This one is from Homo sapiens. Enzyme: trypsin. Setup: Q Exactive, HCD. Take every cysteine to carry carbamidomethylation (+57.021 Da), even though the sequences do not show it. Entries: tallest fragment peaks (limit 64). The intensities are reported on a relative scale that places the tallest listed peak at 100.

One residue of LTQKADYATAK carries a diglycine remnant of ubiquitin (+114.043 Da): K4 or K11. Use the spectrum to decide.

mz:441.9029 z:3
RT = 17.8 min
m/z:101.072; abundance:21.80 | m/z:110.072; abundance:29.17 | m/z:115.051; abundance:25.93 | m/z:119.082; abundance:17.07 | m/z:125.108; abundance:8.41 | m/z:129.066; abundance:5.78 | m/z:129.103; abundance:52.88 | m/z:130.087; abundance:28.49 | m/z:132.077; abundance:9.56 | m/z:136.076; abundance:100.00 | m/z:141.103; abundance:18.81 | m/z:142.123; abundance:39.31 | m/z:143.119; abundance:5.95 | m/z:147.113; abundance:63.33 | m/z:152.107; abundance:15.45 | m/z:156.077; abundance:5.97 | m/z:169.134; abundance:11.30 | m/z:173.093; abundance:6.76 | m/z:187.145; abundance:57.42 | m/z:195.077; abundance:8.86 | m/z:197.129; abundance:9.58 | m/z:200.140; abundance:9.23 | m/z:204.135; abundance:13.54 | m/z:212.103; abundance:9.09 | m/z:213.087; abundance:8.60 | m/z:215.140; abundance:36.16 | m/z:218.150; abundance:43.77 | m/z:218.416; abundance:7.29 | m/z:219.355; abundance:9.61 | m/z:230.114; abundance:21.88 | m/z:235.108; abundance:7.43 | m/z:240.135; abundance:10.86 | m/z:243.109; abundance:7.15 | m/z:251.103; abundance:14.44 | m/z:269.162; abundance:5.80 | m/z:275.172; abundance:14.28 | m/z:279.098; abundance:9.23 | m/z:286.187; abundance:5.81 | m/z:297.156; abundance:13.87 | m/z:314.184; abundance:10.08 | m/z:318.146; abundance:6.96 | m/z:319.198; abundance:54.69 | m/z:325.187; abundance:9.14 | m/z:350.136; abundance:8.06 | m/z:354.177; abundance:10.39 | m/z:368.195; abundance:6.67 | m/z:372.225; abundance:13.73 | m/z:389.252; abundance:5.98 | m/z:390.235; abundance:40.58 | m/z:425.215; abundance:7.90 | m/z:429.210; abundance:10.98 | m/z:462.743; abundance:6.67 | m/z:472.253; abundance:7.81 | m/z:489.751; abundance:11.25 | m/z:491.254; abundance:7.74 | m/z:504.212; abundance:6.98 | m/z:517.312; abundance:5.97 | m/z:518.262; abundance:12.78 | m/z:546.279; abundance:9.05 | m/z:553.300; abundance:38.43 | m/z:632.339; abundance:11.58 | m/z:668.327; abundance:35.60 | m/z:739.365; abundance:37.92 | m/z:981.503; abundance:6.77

The modified residue is K4: LTQK(+114.04)ADYATAK. Supporting ion data: y(1)+ at 147.113, y(2)+ at 218.150 and y(3)+ at 319.198. Fit: K4, not K11.

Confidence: confident, 99%
Explained peaks:
* 101.07 = immonium Q
* 129.10 = y(1)-H2O+
* 130.09 = y(1)-NH3+
* 136.08 = immonium Y
* 147.11 = y(1)+
* 173.09 = int(AT)
* 187.15 = a(2)+
* 197.13 = b(2)-H2O+
* 200.14 = y(2)-H2O+
* 212.10 = int(TQ-H2O)
* 215.14 = b(2)+
* 218.15 = y(2)+
* 230.11 = int(TQ)
* 235.11 = int(YA)
* 251.10 = int(DY-CO)
* 279.10 = int(DY)
* 286.19 = int(K(+114.04)A-CO)
* 314.18 = int(K(+114.04)A)
* 319.20 = y(3)+
* 325.19 = b(3)-H2O+
* 350.14 = int(ADY)
* 372.23 = y(4)-H2O+
* 390.24 = y(4)+
* 429.21 = int(K(+114.04)AD)
* 472.25 = int(TQK(+114.04))
* 491.25 = y(8)++
* 546.28 = y(9)-H2O++
* 553.30 = y(5)+
* 668.33 = y(6)+
* 739.37 = y(7)+
* 981.50 = y(8)+